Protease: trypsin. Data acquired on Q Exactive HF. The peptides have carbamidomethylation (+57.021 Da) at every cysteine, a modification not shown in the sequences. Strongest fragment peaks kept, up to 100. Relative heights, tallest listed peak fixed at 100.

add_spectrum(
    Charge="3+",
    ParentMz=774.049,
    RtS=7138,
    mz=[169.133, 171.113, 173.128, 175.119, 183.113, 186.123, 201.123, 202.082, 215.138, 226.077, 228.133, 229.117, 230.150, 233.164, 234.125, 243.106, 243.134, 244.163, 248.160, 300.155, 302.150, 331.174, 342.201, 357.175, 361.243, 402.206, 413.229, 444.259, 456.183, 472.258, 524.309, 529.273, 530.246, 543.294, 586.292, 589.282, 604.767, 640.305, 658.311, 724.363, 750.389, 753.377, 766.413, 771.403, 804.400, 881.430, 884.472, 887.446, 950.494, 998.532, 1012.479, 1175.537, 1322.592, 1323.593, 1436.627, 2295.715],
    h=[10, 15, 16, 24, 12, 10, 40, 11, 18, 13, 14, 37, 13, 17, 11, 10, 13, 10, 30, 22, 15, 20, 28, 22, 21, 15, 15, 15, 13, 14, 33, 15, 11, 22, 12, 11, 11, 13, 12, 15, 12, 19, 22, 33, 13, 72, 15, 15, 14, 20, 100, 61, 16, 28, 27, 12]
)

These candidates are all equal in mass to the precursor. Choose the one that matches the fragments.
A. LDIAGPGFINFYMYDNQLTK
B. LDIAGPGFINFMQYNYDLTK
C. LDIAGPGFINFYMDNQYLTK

(C)
Looking at matched b and y ions, we get 12 for A, 11 for B and 14 for C.

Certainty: 99%
Fragment assignments: y8+ at 1012.479 | y7+ at 881.430 | y9+ at 1175.537 | a2+ at 201.123 | b2+ at 229.117 | y4+ at 524.309 | b8+ at 771.403 | y2+ at 248.160 | b3+ at 342.201 | y11+ at 1436.627 | int DIAG at 357.175 | y6+ at 766.413 | int DIA at 300.155 | y3+ at 361.243 | b10+ at 998.532 | int LT at 215.138 | y10+ at 1322.592 | int PGFIN at 529.273 | b9+ at 884.472 | int PGF at 302.150 | int IN at 228.133 | y2-H2O+ at 230.150 | int NQ at 243.106